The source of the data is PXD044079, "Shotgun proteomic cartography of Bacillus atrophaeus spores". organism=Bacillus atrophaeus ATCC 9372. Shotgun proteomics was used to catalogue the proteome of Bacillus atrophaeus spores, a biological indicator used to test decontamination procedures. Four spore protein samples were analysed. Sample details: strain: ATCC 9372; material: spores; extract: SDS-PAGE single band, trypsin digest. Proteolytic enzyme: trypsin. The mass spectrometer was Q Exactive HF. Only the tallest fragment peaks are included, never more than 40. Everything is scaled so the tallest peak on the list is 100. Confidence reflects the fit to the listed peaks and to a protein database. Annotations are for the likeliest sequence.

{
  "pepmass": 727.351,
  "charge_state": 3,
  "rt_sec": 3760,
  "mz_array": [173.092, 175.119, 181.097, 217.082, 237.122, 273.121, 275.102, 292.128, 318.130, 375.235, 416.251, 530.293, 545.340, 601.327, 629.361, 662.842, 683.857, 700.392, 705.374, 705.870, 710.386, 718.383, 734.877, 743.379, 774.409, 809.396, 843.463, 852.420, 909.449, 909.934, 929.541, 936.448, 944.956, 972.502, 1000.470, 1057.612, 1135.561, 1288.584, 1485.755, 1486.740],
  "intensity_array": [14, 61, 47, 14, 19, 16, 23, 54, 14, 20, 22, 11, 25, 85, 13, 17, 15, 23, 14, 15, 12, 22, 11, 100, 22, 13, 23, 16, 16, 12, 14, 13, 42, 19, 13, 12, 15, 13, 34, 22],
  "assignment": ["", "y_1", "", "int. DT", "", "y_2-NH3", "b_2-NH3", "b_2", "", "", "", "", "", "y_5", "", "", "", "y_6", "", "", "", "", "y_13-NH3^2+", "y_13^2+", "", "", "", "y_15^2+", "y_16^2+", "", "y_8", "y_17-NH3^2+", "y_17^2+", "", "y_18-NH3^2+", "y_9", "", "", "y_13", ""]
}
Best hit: YQANSMPDDTQTKVPTIDR
Assignment confidence: confident
Modified residues: none
Calculated monoisotopic mass: 2179.0215 Da
Share of listed intensity explained: 57%
Cleavages seen: 9 of 18
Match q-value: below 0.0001
Organism: Bacillus atrophaeus
Neutral mass: 2179.031 Da
Order not fixed by the main ion series: Y1-Q2, S5-M6, P7-T10, T12-K13, P15-D18